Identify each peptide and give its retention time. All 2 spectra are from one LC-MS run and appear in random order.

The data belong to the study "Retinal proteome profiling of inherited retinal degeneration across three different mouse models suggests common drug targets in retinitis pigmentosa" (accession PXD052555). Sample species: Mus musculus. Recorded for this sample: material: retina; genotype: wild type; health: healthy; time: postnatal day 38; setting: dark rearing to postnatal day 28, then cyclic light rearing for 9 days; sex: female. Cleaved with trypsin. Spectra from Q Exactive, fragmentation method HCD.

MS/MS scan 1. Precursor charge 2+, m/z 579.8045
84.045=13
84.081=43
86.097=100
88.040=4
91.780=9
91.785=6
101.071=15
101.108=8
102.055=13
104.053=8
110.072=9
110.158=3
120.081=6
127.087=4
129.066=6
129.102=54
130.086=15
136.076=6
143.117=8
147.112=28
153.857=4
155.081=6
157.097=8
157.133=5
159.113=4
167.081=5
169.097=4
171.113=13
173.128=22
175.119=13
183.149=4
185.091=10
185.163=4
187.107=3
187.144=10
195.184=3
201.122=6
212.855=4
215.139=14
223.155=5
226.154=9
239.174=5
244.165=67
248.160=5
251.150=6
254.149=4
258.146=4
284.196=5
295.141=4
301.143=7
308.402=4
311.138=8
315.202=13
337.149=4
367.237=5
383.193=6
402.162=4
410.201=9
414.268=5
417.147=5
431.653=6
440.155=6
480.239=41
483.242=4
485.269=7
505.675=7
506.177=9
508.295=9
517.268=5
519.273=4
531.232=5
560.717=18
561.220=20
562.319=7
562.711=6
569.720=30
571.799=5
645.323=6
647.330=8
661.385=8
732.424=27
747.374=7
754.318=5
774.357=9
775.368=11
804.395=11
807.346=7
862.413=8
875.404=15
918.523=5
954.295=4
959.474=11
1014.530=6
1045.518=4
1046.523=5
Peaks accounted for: 147.112 -> y1 +K | 244.165 -> y2 +P | 517.268 -> y5 +ASD | 645.323 -> y6 +Q | 774.357 -> y7 +E | 875.404 -> y8 +T | 1045.518 -> y10 +GL | 171.113 -> b2 +LG | 284.196 -> b3 +L | 129.102 -> y1-H2O | 130.086 -> y1-NH3 | 226.154 -> y2-H2O | 367.237 -> b4-H2O | 143.117 -> a2 | 402.162 -> int. QASD | 84.045 -> imm E-H2O | 84.081 -> imm K-NH3 | 86.097 -> imm L/I | 88.040 -> imm D | 101.071 -> imm Q | 101.108 -> imm K | 102.055 -> imm E | 1046.523 -> y10 isotope
Potential peptides:
#1 LGLTEQASDPK (99%)
Retention time: 40.4 min

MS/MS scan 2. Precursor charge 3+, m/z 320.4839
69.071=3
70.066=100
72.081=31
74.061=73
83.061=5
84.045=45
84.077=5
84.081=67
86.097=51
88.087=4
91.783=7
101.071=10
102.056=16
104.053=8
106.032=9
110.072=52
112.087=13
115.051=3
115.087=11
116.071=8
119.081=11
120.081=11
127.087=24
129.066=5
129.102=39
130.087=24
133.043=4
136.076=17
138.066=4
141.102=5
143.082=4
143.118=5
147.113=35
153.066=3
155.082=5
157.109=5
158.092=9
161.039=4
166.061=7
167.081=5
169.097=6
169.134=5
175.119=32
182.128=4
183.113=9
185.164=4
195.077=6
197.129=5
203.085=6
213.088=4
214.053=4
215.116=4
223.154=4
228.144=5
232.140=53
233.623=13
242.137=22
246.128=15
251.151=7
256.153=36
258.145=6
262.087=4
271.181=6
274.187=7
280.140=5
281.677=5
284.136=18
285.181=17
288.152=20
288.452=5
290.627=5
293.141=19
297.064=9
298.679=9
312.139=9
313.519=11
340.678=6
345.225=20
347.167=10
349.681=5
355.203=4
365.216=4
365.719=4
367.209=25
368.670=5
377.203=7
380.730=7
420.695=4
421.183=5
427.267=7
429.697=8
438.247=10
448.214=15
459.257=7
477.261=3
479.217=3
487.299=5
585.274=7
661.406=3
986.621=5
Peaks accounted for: 175.119 -> y1 +R | 232.140 -> y2 +G | 347.167 -> y3 +N(+0.98) | 448.214 -> y4 +T | 585.274 -> y5 +H | 293.141 -> y5^2+ | 349.681 -> y6^2+ +I | 429.697 -> y7^2+ +C(+57.02) | 262.087 -> b2 +TC(+57.02) | 157.109 -> y1-H2O | 158.092 -> y1-NH3 | 215.116 -> y2-NH3 | 284.136 -> y5-H2O^2+ | 340.678 -> y6-H2O^2+ | 420.695 -> y7-H2O^2+ | 421.183 -> y7-NH3^2+ | 74.061 -> a1 | 86.097 -> imm L/I | 110.072 -> imm H | 112.087 -> imm R-NH3 | 133.043 -> imm C(cam)
Potential peptides:
#1 TC(+57.02)IHTN(+0.98)GR (99%)
Retention time: 9.1 min